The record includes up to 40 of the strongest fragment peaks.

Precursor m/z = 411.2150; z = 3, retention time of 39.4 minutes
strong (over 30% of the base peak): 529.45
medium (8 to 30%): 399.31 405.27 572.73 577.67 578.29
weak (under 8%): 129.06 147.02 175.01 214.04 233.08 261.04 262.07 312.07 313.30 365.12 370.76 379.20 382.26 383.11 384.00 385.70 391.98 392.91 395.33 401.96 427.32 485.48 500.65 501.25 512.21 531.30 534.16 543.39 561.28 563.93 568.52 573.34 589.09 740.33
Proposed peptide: SSGFIDLLHDK
How sure: 99%
Mods: none
Mass error: -1.0 ppm
Cleavages seen: 6 of 10
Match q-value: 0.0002
Order taken from the database: I5-D6, H9-K11
Ion assignments: b2+ (175.01) | y5++ (313.30) | y3+ (399.31) | precursor-H2O+++ (405.27) | y7++ (427.32) | y8++ (500.65) | y9++ (529.45) | y10-H2O++ (563.93) | y10++ (572.73)

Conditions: The sample: run type: standard; material: synthetic tryptic peptide pool. Instrument: Orbitrap Fusion ETD, CID. The fragment scans are low resolution (about ±0.5 m/z). The peptides are synthetic standards.